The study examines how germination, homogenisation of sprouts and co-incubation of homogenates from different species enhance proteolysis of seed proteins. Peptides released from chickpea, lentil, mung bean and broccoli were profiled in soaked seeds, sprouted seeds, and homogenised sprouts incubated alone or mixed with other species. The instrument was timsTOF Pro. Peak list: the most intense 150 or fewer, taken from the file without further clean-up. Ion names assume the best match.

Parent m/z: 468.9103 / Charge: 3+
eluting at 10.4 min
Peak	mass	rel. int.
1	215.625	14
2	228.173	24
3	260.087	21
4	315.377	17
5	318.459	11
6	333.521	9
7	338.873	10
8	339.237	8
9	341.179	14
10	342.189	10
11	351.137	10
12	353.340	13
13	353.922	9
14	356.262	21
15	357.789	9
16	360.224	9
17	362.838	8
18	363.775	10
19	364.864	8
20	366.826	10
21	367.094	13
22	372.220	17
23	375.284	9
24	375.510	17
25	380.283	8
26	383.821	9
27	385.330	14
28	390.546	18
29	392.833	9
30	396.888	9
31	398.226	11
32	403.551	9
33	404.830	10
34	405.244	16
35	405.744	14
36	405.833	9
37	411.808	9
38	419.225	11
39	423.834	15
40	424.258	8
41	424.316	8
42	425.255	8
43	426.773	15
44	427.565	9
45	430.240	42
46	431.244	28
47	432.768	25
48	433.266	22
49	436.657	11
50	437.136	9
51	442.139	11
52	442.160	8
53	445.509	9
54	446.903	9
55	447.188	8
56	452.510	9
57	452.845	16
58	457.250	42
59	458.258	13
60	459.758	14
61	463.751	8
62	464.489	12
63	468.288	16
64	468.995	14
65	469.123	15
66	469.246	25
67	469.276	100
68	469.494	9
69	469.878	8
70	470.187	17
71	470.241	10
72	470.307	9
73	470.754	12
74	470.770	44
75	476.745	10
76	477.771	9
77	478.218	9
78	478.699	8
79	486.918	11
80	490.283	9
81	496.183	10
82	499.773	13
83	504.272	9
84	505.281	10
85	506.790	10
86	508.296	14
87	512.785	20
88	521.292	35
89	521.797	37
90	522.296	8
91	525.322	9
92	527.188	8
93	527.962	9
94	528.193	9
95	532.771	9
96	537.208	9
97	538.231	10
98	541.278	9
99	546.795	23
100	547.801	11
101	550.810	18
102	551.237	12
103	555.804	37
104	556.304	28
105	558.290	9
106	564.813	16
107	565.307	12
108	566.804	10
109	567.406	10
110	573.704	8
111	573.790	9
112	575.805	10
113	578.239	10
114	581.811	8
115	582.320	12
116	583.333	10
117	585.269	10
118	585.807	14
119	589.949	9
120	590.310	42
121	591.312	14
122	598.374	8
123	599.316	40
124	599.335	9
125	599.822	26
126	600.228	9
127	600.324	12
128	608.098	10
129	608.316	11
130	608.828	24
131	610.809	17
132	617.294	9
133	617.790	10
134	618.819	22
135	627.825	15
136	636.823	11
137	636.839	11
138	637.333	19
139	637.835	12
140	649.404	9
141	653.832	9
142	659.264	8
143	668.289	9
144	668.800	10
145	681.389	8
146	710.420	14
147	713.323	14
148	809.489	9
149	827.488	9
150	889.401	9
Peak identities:
- b2, 228.173
- b3, 356.262
- b7, 809.489
- b7++, 405.244
- b8++, 470.770
- b9++, 521.292
- b10++, 564.813
- b11++, 608.316
- b12++, 636.839
- y3-NH3, 260.087
- y5-H2O, 447.188
- b3-NH3, 339.237
- b9-NH3++, 512.785
- b10-H2O++, 555.804
- b11-H2O++, 599.316
- b12-H2O++, 627.825
- int PIENM, 585.269
- b7++ iso1, 405.744
- b9++ iso1, 521.797
- b9++ iso2, 522.296
- b10-H2O++ iso1, 556.304
- b11-H2O++ iso1, 599.822
- b11-H2O++ iso2, 600.324
Proposed peptides:
1. VKKPIENMTSSGN (99%)
Formula: C58H101N17O21S
Intensity explained: 22%
Protein: Seed biotin-containing protein SBP65 (LOC101504303, A0A1S2XET4)
Residues: 507-519
Observed mass: 1403.709 Da
Order taken from the database: V1-K2, P4-N7